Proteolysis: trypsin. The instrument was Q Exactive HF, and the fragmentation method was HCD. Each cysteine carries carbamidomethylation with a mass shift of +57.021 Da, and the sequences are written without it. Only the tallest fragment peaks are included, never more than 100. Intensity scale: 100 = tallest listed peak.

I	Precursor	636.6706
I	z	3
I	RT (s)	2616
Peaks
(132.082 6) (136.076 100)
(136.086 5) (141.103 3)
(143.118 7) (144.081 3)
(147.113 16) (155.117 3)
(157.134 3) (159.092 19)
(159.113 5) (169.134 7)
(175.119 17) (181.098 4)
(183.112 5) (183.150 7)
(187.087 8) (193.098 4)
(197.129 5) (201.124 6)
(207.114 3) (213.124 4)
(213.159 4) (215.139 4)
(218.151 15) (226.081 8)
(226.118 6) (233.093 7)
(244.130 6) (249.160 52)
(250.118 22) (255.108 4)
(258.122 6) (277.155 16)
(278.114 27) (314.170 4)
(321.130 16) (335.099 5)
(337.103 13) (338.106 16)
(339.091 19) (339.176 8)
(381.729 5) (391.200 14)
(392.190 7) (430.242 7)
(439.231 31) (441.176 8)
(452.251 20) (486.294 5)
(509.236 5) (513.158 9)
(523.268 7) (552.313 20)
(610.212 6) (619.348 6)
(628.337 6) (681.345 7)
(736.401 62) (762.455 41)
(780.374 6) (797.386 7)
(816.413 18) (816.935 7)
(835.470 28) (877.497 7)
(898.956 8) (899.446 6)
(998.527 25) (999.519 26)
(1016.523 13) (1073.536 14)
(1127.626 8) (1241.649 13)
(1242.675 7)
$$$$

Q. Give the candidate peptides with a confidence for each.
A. IYNYLDKYVVGQSFAK - firm, 99%

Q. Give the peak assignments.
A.
136.076,imm. Y
147.113,y1
183.112,y3 2+
201.124,y2-NH3
218.151,y2
244.130,internal DK
249.160,a2
250.118,internal YN-CO
277.155,b2
278.114,internal YN
391.200,b3
441.176,internal YNY
452.251,y4
736.401,y7
816.413,y14 2+
835.470,y8
998.527,y9
1073.536,b8
1241.649,y11

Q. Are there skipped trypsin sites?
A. Yes: after K7 (1 in all).

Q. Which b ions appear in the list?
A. b2, b3 and b8.

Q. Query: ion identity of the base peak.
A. The ion observed at m/z 136.076 is imm. Y. It represents the immonium ion of tyrosine.

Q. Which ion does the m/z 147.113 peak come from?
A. Ion: y1. m/z: 147.113. Corresponds to the last residue (K), charge 1+.